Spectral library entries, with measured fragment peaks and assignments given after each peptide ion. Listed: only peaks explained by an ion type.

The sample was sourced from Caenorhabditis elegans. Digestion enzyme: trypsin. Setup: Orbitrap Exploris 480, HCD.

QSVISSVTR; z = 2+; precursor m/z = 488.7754
173.128	23	internal-IS-CO
175.118	28	y1
188.102	8	a2
198.086	26	b2-H2O
201.121	14	internal-IS
216.096	16	b2
259.140	7	y2-NH3
287.169	6	a3
297.155	19	b3-H2O
315.164	10	b3
375.231	7	y3
410.237	6	b4-H2O
462.262	25	y4
479.766	89	precursor-H2O^2
549.295	100	y5
662.380	61	y6
761.447	35	y7
848.474	14	y8
Confidence: 0.99

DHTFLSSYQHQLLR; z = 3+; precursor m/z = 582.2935
120.080	10	imm. F
136.075	31	imm. Y
175.118	27	y1
221.128	23	internal-TF-CO
225.097	23	a2
249.122	18	internal-TF
253.092	100	b2
288.202	9	y2
333.704	20	y5^2
336.129	11	b3-H2O
354.140	18	b3
389.226	9	y6-NH3^2
401.286	15	y3
529.342	26	y4
543.952	12	y13^3
566.296	23	y9^2
576.291	27	precursor-H2O^3
614.295	8	b5
622.838	16	y10^2
623.343	17	y10^2 iso1
666.402	41	y5
696.371	17	y11^2
746.892	20	y12^2
794.461	17	y6
957.519	14	y7
1044.562	8	y8
1131.591	27	y9
1244.673	7	y10
1245.668	8	y10 iso1
Confidence: 0.90